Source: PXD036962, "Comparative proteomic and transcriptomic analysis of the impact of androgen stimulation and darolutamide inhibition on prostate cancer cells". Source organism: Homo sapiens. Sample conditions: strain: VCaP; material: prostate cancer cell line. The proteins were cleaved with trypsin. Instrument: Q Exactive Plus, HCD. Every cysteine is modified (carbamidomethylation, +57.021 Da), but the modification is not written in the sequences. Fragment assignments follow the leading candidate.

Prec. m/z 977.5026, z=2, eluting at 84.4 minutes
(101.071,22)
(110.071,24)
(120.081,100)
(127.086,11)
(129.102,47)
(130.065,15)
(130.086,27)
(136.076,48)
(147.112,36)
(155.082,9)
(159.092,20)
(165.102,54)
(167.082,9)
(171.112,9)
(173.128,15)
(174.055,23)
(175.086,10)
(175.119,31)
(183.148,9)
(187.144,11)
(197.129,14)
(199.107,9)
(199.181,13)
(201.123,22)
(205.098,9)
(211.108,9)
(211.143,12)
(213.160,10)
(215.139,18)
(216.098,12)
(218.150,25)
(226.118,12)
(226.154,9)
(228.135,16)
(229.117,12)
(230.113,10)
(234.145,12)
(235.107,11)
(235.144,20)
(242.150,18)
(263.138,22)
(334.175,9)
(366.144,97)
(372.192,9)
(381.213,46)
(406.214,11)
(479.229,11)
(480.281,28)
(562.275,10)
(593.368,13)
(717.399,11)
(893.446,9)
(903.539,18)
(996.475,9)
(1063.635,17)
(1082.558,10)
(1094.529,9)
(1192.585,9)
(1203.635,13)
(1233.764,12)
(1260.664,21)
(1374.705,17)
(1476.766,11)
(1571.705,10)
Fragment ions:
mz,ion
147.112,y1 +K
218.150,y2 +A
381.213,y3 +Y
480.281,y4 +V
593.368,y5 +I
366.144,b2 +FW(+31.99)
479.229,b3 +I
129.102,y1-H2O
130.086,y1-NH3
201.123,y2-NH3
127.086,internal GP-CO
155.082,internal GP
187.144,internal IT-CO
197.129,internal IT-H2O
213.160,internal VL
215.139,internal IT
216.098,internal TN
235.107,internal YA
235.144,internal VY-CO
263.138,internal VY
334.175,internal VYA
120.081,immonium F
136.076,immonium Y
159.092,immonium W
Ranked matches: {"FW(+31.99)ITNGPDADVLIVYAK": "probable"}
Mods: dioxidation on W2 | Monoisotopic mass: 1952.9884 Da | Mass error: +1.2 ppm | Explained intensity: 54% | Protein match: Isovaleryl-CoA dehydrogenase, mitochondrial (IVD, P26440) | Protein positions: 197-213 | Protein's organism: Homo sapiens | Measured neutral mass: 1952.991 Da | Stretches of unproven order: F1-W2, T4-L12